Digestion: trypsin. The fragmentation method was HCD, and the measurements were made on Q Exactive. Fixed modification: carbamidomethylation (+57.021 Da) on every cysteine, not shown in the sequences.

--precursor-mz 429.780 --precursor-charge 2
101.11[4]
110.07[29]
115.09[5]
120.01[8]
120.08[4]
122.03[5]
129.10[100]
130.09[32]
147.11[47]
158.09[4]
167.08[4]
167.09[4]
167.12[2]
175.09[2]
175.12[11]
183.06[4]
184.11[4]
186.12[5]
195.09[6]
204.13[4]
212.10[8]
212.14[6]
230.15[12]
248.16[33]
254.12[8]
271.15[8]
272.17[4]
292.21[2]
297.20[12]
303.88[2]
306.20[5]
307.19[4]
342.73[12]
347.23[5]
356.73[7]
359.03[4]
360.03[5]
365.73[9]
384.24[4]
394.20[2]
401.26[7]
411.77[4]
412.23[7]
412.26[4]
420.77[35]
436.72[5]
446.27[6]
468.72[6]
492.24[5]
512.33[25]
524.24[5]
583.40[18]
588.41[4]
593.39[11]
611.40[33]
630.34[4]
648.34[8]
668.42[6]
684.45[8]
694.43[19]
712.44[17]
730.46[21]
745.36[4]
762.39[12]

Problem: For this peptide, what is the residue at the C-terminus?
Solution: Lysine (K).

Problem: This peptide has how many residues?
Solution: 7 residues long.

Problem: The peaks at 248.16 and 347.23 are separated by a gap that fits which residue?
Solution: With a residue mass of 99.07, valine (V) matches the gap of 99.07.

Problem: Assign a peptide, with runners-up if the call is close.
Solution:
  NRIKVTK 0.98

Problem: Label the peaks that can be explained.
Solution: 101.11: immonium K, 129.10: y1-H2O, 130.09: y1-NH3, 147.11: y1, 230.15: y2-H2O, 248.16: y2, 254.12: b2-NH3, 271.15: b2, 297.20: b5-H2O(2+), 306.20: b5(2+), 347.23: y3, 356.73: b6(2+), 384.24: b3, 420.77: precursor-H2O(2+), 512.33: b4, 583.40: a5, 588.41: y5, 593.39: b5-H2O, 611.40: b5, 684.45: a6, 694.43: b6-H2O, 712.44: b6

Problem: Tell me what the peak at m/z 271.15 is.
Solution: The peak at m/z 271.15 is assigned to b2, which represents the first 2 residues (NR), charge 1+.

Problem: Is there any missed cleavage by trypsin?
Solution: Cleavage was missed after R2 and K4, for a total of 2.

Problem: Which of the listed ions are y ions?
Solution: y1, y2, y3 and y5.